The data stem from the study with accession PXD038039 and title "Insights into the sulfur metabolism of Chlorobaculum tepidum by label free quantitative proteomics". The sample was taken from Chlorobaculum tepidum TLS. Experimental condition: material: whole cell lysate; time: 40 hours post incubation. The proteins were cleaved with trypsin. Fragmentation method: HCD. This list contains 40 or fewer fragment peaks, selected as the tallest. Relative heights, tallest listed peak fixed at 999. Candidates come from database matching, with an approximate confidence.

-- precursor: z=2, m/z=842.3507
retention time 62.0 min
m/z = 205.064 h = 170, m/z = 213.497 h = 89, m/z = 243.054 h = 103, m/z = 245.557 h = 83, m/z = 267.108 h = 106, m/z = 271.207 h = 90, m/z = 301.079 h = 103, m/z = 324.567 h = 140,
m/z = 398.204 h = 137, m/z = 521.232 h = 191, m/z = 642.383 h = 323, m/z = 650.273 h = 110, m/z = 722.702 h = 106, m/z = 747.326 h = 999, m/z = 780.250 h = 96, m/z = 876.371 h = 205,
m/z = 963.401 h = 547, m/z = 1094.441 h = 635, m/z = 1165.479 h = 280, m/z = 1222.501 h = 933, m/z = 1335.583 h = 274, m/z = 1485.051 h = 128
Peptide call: GM(ox)GSLGAMSEPEGSSDR
Confidence: near certain, 99%
Modifications: oxidation on M2
Formula: C64H106N20O29S2
Calculated mass: 1682.6876 Da
Precursor error: -0.4 ppm
Matched intensity: 77%
Bond coverage: 10 of 16
Source protein: Inosine-5'-monophosphate dehydrogenase (guaB, Q8KCW4)
Residues: 390-406
Organism: Chlorobaculum tepidum
Residues the ladder does not order: G1-M2, G3-S4, G13-R17
What each peak is: y7 = 747.326, y12 = 1222.501, y10 = 1094.441, y9 = 963.401, y11 = 1165.479, y13 = 1335.583, y8 = 876.371, y5 = 521.232, b2 = 205.064, b5-CH4SO = 398.204, y6 = 650.273